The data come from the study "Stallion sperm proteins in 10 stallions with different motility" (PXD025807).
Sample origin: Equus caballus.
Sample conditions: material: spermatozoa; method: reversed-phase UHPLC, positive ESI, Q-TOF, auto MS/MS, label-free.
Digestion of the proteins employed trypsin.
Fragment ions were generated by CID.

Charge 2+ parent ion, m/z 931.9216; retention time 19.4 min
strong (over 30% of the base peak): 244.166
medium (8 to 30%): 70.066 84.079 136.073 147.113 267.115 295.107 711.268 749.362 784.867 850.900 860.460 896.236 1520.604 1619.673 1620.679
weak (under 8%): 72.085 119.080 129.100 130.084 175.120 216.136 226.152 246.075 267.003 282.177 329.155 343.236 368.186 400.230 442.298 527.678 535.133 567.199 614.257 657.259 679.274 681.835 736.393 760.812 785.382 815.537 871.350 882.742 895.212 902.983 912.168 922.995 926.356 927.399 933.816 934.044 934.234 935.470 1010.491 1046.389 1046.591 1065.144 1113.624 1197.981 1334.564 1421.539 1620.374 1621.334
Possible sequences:
1. YMAC[+57.0215]C[+57.0215]MLYRGDVVPK	99%
Mods: carbamidomethylation on C4 and carbamidomethylation on C5
Elemental formula: C80H127N21O22S4
Matched intensity: 58%
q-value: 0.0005
Peaks accounted for: 70.066: imm P, 84.079: imm K-NH3, 129.100: y(1)-H2O, 130.084: y(1)-NH3, 136.073: imm Y, 147.113: y(1), 226.152: y(2)-H2O, 244.166: y(2), 267.115: a(2), 295.107: b(2), 329.155: int RGD, 343.236: y(3), 442.298: y(4), 711.268: b(11)(2+), 749.362: y(12)(2+), 760.812: b(12)(2+), 784.867: y(13)(2+), 1046.591: y(9), 1421.539: b(11), 1520.604: b(12), 1619.673: b(13), 1620.679: b(13)+i